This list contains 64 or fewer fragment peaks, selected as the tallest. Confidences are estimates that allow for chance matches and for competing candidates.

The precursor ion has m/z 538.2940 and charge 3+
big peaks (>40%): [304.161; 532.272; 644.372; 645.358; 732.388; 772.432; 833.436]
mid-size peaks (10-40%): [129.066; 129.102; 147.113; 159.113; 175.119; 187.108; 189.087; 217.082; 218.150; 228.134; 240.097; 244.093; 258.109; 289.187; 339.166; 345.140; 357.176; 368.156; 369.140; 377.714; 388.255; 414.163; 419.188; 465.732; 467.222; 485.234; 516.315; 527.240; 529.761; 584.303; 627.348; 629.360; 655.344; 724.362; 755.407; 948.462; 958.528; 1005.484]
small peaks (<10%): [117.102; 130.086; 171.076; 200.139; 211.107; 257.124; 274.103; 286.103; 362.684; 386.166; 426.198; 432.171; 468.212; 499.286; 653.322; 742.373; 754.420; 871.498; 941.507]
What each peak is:
  147.11 y1
  218.15 y2
  289.19 y3
  388.26 y4
  516.32 y5
  644.37 y6
  772.43 y7
  871.50 y8
  958.53 y9
  228.13 b2
  357.18 b3
  485.23 b4
  584.30 b5
  655.34 b6
  742.37 b7
  129.10 y1-18
  130.09 y1-17
  499.29 y5-17
  627.35 y6-17
  755.41 y7-17
  941.51 y9-17
  211.11 b2-17
  339.17 b3-18
  467.22 b4-18
  468.21 b4-17
  724.36 b7-18
  200.14 a2
  159.11 internal SV-28
  187.11 internal SV
  240.10 internal QE-18
  257.12 internal QQ
  258.11 internal QE
  368.16 internal QEQ-18
  386.17 internal QEQ
Sequence: VQEQVASVQQQVAAK [near certain]
Chemical formula: C68H117N21O24; Theoretical neutral mass: 1611.8580 Da; Explained intensity: 46%; Backbone bonds with an ion: 13 of 14; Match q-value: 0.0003; Neutral mass: 1611.860 Da

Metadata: Proteins were cut into peptides with trypsin. Tandem mass spectra were obtained on Q Exactive by means of HCD fragmentation.